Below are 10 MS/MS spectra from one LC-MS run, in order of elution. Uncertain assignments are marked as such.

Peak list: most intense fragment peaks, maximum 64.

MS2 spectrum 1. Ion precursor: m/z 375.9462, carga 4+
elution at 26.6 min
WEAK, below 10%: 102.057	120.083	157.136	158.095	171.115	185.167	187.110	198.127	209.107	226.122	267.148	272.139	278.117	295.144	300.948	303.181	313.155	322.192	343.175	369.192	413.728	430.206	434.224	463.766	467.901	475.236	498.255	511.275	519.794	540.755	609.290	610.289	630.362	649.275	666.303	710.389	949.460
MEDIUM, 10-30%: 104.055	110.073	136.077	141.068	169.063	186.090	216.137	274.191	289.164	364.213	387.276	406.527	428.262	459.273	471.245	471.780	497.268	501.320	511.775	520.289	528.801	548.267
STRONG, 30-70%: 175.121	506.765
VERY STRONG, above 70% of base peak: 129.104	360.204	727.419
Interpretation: VLAHMTGDKNMQR (99%)
Mass error: +14.6 ppm; Precursor neutral mass: 1499.756 Da
Explained peaks: 175.121 is y1 +R, 303.181 is y2 +Q, 434.224 is y3 +M, 548.267 is y4 +N, 949.460 is y8, 475.236 is y8++, 540.755 is y9++ +M, 609.290 is y10++ +H, 406.527 is y10+++, 430.206 is y11+++ +A, 467.901 is y12+++ +L, 158.095 is y1-NH3, 185.167 is a2, 104.055 is immonium M, 110.073 is immonium H
Likely co-fragmented peptide: ANSKPENLVR (3+, m/z 376.55): 186.090 is b2, 274.191 is y2, 387.276 is y3, 501.320 is y4, 630.362 is y5, 727.419 is y6

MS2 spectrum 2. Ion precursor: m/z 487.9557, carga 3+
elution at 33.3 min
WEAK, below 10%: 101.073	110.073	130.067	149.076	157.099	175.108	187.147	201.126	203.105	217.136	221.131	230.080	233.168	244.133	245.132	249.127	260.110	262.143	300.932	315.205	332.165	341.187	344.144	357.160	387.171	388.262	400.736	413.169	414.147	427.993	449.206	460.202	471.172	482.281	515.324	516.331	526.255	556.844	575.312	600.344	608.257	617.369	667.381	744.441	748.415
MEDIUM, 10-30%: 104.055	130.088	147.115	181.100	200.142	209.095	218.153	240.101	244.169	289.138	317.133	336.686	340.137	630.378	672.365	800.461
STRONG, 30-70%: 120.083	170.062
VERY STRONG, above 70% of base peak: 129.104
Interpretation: TTFLAKPGEIEKK (90%)
Mass error: +14.6 ppm; Precursor neutral mass: 1460.845 Da
Explained peaks: 147.115 is y1 +K, 800.461 is y7, 400.736 is y7++, 556.844 is y10++ +LAK, 630.378 is y11++ +F, 203.105 is b2 +TT, 129.104 is y1-H2O, 130.088 is y1-NH3, 332.165 is b3-H2O, 175.108 is a2, 482.281 is precursor-NH3+++, 120.083 is immonium F

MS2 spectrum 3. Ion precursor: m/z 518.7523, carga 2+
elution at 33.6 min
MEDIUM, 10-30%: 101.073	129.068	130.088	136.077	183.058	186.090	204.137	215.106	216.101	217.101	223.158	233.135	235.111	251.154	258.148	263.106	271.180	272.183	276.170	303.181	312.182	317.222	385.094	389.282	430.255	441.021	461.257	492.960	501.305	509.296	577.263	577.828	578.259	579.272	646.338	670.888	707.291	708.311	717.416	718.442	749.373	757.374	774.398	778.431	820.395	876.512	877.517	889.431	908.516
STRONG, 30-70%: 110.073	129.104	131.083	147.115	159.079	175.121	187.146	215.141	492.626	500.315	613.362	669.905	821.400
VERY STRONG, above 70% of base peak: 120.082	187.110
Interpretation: FDQANWQK (99%)
Mass error: +12.2 ppm; Precursor neutral mass: 1035.490 Da
Explained peaks: 147.115 is y1 +K, 461.257 is y3 +WQ, 646.338 is y5 +AN, 774.398 is y6 +Q, 889.431 is y7 +D, 263.106 is b2 +FD, 129.104 is y1-H2O, 130.088 is y1-NH3, 258.148 is y2-NH3, 757.374 is y6-NH3, 235.111 is a2, 101.073 is immonium Q, 120.082 is immonium F

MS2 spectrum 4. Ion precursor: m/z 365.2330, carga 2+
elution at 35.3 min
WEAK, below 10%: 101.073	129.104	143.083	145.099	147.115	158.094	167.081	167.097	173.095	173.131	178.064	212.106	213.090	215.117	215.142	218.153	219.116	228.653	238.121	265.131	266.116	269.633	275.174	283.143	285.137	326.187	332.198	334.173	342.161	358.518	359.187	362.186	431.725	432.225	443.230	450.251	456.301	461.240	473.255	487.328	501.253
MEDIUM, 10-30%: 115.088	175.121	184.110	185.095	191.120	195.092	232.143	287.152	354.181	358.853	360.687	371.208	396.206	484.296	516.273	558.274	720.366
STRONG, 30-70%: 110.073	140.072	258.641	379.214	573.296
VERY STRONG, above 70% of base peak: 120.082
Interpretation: LEIVAGK (90%)
Mass error: +11.2 ppm; Precursor neutral mass: 728.451 Da
Explained peaks: 147.115 is y1 +K, 275.174 is y3 +AG, 487.328 is y5 +IV, 215.142 is a2

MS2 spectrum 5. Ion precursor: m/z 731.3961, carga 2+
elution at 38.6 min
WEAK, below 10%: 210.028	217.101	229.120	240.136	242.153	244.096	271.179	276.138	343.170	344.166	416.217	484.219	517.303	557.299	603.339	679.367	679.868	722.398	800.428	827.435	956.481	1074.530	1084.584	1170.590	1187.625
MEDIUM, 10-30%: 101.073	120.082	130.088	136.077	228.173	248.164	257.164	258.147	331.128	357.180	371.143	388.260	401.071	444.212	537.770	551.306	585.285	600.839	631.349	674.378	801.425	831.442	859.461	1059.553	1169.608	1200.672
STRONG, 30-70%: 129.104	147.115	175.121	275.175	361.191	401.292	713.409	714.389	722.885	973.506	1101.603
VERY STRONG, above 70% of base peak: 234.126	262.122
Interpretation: NFVKNEVNELQK (99%)
Mass error: +10.5 ppm; Precursor neutral mass: 1460.778 Da
Explained peaks: 147.115 is y1 +K, 275.175 is y2 +Q, 388.260 is y3 +L, 517.303 is y4 +E, 631.349 is y5 +N, 859.461 is y7 +EV, 973.506 is y8 +N, 1101.603 is y9 +K, 551.306 is y9++, 1200.672 is y10 +V, 600.839 is y10++, 674.378 is y11++ +F, 262.122 is b2 +NF, 361.191 is b3 +V, 831.442 is b7, 1074.530 is b9 +NE, 537.770 is b9++, 1187.625 is b10 +L, 129.104 is y1-H2O, 130.088 is y1-NH3, 257.164 is y2-H2O, 258.147 is y2-NH3, 956.481 is y8-NH3, 1084.584 is y9-NH3, 344.166 is b3-NH3, 1169.608 is b10-H2O, 1170.590 is b10-NH3, 234.126 is a2, 722.398 is precursor-H2O++, 722.885 is precursor-NH3++, 228.173 is internal-VK, 229.120 is internal-EV, 242.153 is internal-LQ, 244.096 is internal-NE, 357.180 is internal-NEL, 101.073 is immonium Q, 120.082 is immonium F

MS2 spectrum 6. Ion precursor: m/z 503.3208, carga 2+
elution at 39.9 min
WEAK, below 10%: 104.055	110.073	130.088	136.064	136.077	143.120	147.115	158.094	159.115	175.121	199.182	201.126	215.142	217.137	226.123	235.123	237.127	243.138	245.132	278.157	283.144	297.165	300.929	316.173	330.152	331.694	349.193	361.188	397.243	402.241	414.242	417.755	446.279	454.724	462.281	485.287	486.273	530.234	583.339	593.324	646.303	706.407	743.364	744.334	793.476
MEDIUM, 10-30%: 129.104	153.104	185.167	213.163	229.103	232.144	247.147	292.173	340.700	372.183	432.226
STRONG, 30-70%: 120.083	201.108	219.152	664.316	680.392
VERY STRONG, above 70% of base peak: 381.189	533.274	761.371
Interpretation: LVIPHGITR (99%)
Mass error: +13.9 ppm; Precursor neutral mass: 1004.627 Da
Explained peaks: 175.121 is y1 +R, 446.279 is y4 +GIT, 583.339 is y5 +H, 292.173 is y5++, 680.392 is y6 +P, 340.700 is y6++, 793.476 is y7 +I, 397.243 is y7++, 213.163 is b2 +LV, 158.094 is y1-NH3, 331.694 is y6-H2O++, 185.167 is a2, 110.073 is immonium H
Likely co-fragmented peptide: GDKLMLAMK (2+, m/z 503.78): 147.115 is y1, 278.157 is y2, 349.193 is y3, 414.242 is b4, 462.281 is y4, 593.324 is y5, 706.407 is y6

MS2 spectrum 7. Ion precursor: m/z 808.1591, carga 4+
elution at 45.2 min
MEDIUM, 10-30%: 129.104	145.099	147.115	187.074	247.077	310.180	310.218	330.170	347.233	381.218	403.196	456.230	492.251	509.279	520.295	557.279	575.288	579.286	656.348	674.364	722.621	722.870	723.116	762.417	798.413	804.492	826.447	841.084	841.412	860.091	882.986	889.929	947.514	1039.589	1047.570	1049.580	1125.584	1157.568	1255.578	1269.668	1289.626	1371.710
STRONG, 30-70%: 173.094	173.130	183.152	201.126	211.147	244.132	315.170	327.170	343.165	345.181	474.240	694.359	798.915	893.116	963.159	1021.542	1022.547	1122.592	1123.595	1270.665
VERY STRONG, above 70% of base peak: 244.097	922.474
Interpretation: DAGVPIVGPSANTSGKPSPTTAQHVWHDMSGK (60%)
Precursor neutral mass: 3228.607 Da
Explained peaks: 147.115 is y1 +K, 841.412 is y15++, 889.929 is y16++ +P, 841.084 is y24+++, 1289.626 is y25++ +G, 860.091 is y25+++, 893.116 is y26+++ +V, 963.159 is y28+++ +PI, 187.074 is b2 +DA, 244.097 is b3 +G, 343.165 is b4 +V, 129.104 is y1-H2O, 1269.668 is b26-H2O++, 315.170 is a4
Likely co-fragmented peptide: TAATFTVIDGQQAYK (2+, m/z 807.42): 173.094 is b2, 244.132 is b3, 310.180 is y2, 345.181 is b4, 381.218 is y3, 492.251 is b5, 509.279 is y4, 694.359 is y6, 922.474 is y8, 1021.542 is y9, 1122.592 is y10

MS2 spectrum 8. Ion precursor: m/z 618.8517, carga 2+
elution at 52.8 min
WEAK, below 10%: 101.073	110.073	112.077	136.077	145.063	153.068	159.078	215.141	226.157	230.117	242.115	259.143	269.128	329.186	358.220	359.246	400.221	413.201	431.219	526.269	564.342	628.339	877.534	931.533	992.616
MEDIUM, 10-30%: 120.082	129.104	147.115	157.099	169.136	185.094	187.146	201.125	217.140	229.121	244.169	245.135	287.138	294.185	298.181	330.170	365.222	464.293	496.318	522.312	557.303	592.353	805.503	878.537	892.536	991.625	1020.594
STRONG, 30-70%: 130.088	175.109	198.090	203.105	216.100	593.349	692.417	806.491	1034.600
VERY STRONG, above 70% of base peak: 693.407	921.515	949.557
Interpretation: TTIDLTQVAFK (99%)
Mass error: +10.3 ppm; Precursor neutral mass: 1235.689 Da
Explained peaks: 147.115 is y1 +K, 294.185 is y2 +F, 365.222 is y3 +A, 464.293 is y4 +V, 592.353 is y5 +Q, 693.407 is y6 +T, 806.491 is y7 +L, 921.515 is y8 +D, 1034.600 is y9 +I, 203.105 is b2 +TT, 431.219 is b4 +ID, 129.104 is y1-H2O, 130.088 is y1-NH3, 185.094 is b2-H2O, 298.181 is b3-H2O, 175.109 is a2, 187.146 is internal-TI-CO, 201.125 is internal-ID-CO, 215.141 is internal-TI, 229.121 is internal-ID, 230.117 is internal-TQ, 329.186 is internal-TQV, 330.170 is internal-TID, 400.221 is internal-TQVA, 101.073 is immonium Q, 120.082 is immonium F
Likely co-fragmented peptide: GSAAGSLVAYALR (2+, m/z 618.35): 145.063 is b2, 216.100 is b3, 287.138 is b4, 359.246 is y3, 522.312 is y4, 593.349 is y5, 692.417 is y6, 805.503 is y7, 892.536 is y8, 949.557 is y9, 1020.594 is y10

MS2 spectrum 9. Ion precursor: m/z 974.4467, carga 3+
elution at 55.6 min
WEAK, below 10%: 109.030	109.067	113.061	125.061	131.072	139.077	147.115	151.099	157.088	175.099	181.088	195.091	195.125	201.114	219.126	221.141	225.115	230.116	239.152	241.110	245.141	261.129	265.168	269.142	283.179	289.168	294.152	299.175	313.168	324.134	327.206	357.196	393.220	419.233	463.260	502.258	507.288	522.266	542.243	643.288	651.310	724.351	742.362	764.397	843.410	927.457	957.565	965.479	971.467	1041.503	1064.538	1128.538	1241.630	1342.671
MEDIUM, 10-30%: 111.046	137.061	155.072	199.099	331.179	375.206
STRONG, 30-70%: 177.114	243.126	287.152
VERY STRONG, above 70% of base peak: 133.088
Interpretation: GHEFATVTQNM[Oxidation]DMTTLSNYLEEVM[Oxidation]K (45%); GHEFATVTQNMDM[Oxidation]TTLSNYLEEVM[Oxidation]K (45%)
Precursor neutral mass: 2920.318 Da
Explained peaks (first sequence): 147.115 is y1 +K, 294.152 is y2 +M[Oxidation], 393.220 is y3 +V, 522.266 is y4 +E, 651.310 is y5 +E, 764.397 is y6 +L, 927.457 is y7 +Y, 1041.503 is y8 +N, 1128.538 is y9 +S, 1241.630 is y10 +L, 1342.671 is y11 +T, 195.091 is b2 +GH, 324.134 is b3 +E, 542.243 is b5 +FA, 643.288 is b6 +T, 742.362 is b7 +V, 843.410 is b8 +T, 971.467 is b9 +Q, 1064.538 is y9-CH4SO, 724.351 is b7-H2O

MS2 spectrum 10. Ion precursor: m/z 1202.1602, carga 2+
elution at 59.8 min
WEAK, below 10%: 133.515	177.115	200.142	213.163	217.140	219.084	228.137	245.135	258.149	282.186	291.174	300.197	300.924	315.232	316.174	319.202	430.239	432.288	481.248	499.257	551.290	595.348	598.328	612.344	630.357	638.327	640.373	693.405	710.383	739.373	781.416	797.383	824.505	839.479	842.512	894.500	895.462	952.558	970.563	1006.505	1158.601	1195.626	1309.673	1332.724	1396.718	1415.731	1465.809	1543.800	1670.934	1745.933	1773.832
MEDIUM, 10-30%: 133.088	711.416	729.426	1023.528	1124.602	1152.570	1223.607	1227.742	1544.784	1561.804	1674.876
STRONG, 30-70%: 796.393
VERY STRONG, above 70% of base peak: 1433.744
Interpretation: VLSLGSTALQPLAEQVGTSFQEK (99%)
Mass error: +15.2 ppm; Precursor neutral mass: 2402.306 Da
Explained peaks: 551.290 is y4, 638.327 is y5 +S, 739.373 is y6 +T, 796.393 is y7 +G, 895.462 is y8 +V, 1023.528 is y9 +Q, 1152.570 is y10 +E, 1223.607 is y11 +A, 1433.744 is y13 +PL, 1561.804 is y14 +Q, 781.416 is y14++, 1674.876 is y15 +L, 1745.933 is y16 +A, 213.163 is b2 +VL, 300.197 is b3 +S, 729.426 is b8, 842.512 is b9 +L, 970.563 is b10 +Q, 258.149 is y2-H2O, 1006.505 is y9-NH3, 1415.731 is y13-H2O, 1543.800 is y14-H2O, 1544.784 is y14-NH3, 282.186 is b3-H2O, 640.373 is b7-H2O, 711.416 is b8-H2O, 824.505 is b9-H2O, 952.558 is b10-H2O, 200.142 is internal-QV-CO, 228.137 is internal-QV
Likely co-fragmented peptide: MLASTQDDFSNATELADYLATK (2+, m/z 1203.08): 245.135 is b2, 316.174 is b3, 319.202 is y3, 432.288 is y4, 710.383 is y6, 894.500 is y8, 1124.602 is y10, 1309.673 is y12, 1396.718 is y13, 1773.832 is y16

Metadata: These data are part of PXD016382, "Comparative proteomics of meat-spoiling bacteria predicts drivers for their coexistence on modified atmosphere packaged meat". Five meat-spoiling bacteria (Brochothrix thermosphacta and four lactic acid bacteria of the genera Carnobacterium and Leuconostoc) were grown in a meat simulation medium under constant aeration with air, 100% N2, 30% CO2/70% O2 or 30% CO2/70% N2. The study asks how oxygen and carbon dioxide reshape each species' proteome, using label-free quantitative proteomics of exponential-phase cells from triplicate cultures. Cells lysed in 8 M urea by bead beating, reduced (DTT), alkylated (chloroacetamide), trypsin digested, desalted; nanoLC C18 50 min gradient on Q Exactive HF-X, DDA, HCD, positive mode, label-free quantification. Recorded for this sample: material: bacterial cells; medium: meat simulation medium; time: exponential growth phase. The digestion used trypsin. The instrument was Q Exactive HF-X, and the fragmentation method was HCD.